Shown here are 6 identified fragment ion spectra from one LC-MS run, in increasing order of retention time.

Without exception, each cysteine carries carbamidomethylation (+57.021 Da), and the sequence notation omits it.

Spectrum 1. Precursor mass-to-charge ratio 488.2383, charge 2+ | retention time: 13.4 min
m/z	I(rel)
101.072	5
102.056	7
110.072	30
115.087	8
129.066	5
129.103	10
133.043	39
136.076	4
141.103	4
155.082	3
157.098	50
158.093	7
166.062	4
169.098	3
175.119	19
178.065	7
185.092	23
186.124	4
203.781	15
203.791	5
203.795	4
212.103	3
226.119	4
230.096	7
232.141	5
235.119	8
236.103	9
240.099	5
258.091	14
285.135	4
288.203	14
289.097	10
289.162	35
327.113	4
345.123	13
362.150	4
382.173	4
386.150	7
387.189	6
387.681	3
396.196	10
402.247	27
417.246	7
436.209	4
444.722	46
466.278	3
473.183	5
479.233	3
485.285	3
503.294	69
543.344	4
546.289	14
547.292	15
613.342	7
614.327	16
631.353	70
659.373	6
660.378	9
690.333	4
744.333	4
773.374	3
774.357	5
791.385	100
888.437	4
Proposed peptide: SPCQTLGGR - 0.99
Share of listed intensity explained: 73% | Cleavages seen: 8 of 8 | Species: Homo sapiens
Ions assigned:
  175.119 y1
  232.141 y2
  289.162 y3
  402.247 y4
  503.294 y5
  631.353 y6
  791.385 y7
  396.196 y7^2
  888.437 y8
  444.722 y8^2
  185.092 b2
  345.123 b3
  473.183 b4
  744.333 b7
  158.093 y1-NH3
  485.285 y5-H2O
  613.342 y6-H2O
  614.327 y6-NH3
  773.374 y7-H2O
  774.357 y7-NH3
  387.189 y7-H2O^2
  387.681 y7-NH3^2
  436.209 y8-NH3^2
  327.113 b3-H2O
  157.098 a2
  479.233 p-H2O^2
  230.096 internal PC-CO
  258.091 internal PC
  289.097 internal CQ
  386.150 internal PCQ
  101.072 imm Q
  133.043 imm C(cam)

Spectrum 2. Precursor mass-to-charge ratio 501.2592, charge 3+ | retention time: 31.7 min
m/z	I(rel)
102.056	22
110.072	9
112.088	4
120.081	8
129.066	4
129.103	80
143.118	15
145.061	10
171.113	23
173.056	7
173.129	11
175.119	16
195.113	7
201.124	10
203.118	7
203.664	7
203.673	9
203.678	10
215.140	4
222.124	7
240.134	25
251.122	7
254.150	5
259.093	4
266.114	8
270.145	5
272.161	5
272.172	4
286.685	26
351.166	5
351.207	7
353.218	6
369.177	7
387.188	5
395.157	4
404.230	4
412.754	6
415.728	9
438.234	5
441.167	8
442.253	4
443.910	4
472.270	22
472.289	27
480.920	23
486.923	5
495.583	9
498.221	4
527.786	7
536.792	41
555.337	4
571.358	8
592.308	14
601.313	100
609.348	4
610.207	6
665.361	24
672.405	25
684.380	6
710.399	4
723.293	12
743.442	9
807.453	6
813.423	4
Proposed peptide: [+43.0058]-EKEELEEIRQR - 0.99
Share of listed intensity explained: 44% | Cleavages seen: 8 of 10 | Species: Homo sapiens
Ions assigned:
  175.119 y1
  286.685 y4^2
  351.207 y5^2
  415.728 y6^2
  472.270 y7^2
  536.792 y8^2
  601.313 y9^2
  665.361 y10^2
  443.910 y10^3
  173.056 b1
  442.253 y3-NH3
  555.337 y4-NH3
  684.380 y5-NH3
  813.423 y6-NH3
  527.786 y8-H2O^2
  592.308 y9-H2O^2
  145.061 a1
  495.583 p-NH3^3
  369.177 internal KEE-H2O
  387.188 internal KEE
  102.056 imm E
  112.088 imm R-NH3

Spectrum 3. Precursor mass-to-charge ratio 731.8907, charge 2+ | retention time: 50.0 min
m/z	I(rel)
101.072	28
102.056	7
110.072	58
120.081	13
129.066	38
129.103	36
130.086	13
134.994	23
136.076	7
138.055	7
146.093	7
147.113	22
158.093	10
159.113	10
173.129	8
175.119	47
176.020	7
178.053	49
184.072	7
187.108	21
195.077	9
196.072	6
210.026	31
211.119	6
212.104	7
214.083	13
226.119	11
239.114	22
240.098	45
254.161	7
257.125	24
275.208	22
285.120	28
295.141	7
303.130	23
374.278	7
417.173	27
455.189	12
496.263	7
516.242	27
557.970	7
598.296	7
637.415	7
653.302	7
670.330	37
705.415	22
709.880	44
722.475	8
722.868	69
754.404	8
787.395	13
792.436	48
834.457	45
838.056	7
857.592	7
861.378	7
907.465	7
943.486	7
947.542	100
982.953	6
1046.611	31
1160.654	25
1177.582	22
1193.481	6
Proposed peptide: [+43.0058]-STANVLEETTVKK - 0.99
Share of listed intensity explained: 34% | Cleavages seen: 8 of 12 | Species: Homo sapiens
Ions assigned:
  147.113 y1
  275.208 y2
  374.278 y3
  705.415 y6
  834.457 y7
  947.542 y8
  1046.611 y9
  1160.654 y10
  303.130 b3
  417.173 b4
  516.242 b5
  129.103 y1-H2O
  130.086 y1-NH3
  214.083 b2-H2O
  285.120 b3-H2O
  102.056 imm E

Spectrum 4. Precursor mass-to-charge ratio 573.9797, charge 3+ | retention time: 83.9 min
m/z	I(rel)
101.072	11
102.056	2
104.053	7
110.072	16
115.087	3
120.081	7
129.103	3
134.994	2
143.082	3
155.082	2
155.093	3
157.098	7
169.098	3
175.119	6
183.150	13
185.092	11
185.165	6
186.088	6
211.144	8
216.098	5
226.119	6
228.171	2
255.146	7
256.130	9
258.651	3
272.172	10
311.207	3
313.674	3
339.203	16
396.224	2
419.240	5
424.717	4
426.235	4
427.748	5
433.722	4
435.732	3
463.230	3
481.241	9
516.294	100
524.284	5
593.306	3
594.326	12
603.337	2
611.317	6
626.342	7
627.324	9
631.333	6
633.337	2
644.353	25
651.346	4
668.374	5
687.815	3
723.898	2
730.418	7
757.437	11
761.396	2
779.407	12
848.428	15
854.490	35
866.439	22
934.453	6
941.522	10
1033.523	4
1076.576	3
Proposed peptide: SPAPGALGQSPLQPFPR - 0.99
Share of listed intensity explained: 79% | Cleavages seen: 13 of 16 | Species: Homo sapiens
Ions assigned:
  175.119 y1
  272.172 y2
  419.240 y3
  516.294 y4
  258.651 y4^2
  644.353 y5
  757.437 y6
  854.490 y7
  427.748 y7^2
  941.522 y8
  185.092 b2
  256.130 b3
  481.241 b6
  594.326 b7
  651.346 b8
  779.407 b9
  866.439 b10
  1076.576 b12
  255.146 y2-NH3
  627.324 y5-NH3
  723.898 y14-H2O^2
  463.230 b6-H2O
  633.337 b8-H2O
  761.396 b9-H2O
  848.428 b10-H2O
  157.098 a2
  155.082 internal PG
  169.098 internal PA
  183.150 internal PL-CO
  186.088 internal GQ
  211.144 internal PL
  216.098 internal QS
  226.119 internal QP
  339.203 internal PLQ
  396.224 internal PGALG
  426.235 internal QSPL
  524.284 internal PGALGQ
  101.072 imm Q
  120.081 imm F

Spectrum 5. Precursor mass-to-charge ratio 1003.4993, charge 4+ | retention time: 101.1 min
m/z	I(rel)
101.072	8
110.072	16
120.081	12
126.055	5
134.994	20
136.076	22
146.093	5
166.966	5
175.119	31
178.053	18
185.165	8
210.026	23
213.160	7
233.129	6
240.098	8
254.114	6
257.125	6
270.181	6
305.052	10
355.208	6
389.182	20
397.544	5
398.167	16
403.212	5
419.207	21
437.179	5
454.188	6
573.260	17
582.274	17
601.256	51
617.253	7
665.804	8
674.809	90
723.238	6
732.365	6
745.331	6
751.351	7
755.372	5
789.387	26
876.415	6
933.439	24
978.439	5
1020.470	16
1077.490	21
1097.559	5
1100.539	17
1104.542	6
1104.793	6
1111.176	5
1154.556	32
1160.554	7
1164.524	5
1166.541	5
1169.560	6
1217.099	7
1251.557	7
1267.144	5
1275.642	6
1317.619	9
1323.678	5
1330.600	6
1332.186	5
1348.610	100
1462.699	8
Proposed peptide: ETNKGNGQGEDRNLLYYSKLGLVIPSSGSGSGNQSIDR - 0.90
Share of listed intensity explained: 48% | Cleavages seen: 11 of 37 | Species: Homo sapiens
Ions assigned:
  175.119 y1
  732.365 y6
  789.387 y7
  876.415 y8
  933.439 y9
  1020.470 y10
  1077.490 y11
  1164.524 y12
  1251.557 y13
  1348.610 y14
  674.809 y14^2
  1275.642 b23^2
  1332.186 b24^2
  1330.600 y14-H2O
  665.804 y14-H2O^2
  1267.144 b23-NH3^2
  1323.678 b24-NH3^2
  185.165 internal LV-CO
  213.160 internal LV
  270.181 internal GLV
  101.072 imm Q
  136.076 imm Y

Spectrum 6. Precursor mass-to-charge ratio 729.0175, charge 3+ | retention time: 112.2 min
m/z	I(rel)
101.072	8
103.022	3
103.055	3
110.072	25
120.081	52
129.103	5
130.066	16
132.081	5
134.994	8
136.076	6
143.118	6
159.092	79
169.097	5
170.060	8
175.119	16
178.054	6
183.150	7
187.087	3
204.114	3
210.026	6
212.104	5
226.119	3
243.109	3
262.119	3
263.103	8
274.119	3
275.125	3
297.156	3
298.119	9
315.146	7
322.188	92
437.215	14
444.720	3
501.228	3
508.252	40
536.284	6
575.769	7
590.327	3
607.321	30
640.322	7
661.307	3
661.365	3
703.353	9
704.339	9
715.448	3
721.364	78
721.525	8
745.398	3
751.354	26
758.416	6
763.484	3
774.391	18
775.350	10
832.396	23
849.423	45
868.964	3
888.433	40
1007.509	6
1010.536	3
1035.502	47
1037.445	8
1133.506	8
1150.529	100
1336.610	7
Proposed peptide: IGFRNDANFDWQNVADFR - 0.99
Share of listed intensity explained: 77% | Cleavages seen: 12 of 17 | Species: Homo sapiens
Ions assigned:
  175.119 y1
  322.188 y2
  437.215 y3
  508.252 y4
  607.321 y5
  721.364 y6
  849.423 y7
  703.353 b6
  774.391 b7
  888.433 b8
  444.720 b8^2
  1035.502 b9
  1150.529 b10
  575.769 b10^2
  1336.610 b11
  704.339 y6-NH3
  832.396 y7-NH3
  1133.506 b10-NH3
  143.118 a2
  1007.509 a9
  243.109 internal QN
  262.119 internal NF
  263.103 internal FD
  315.146 internal WQ
  101.072 imm Q
  120.081 imm F
  159.092 imm W

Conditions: Sample source (organism): Homo sapiens. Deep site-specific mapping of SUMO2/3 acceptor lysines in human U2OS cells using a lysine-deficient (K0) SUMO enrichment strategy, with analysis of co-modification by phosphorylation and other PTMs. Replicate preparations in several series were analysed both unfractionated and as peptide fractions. The sample: strain: U2OS; material: cells; method: Q Exactive HF. Digestion was done with trypsin. Fragmentation technique: HCD.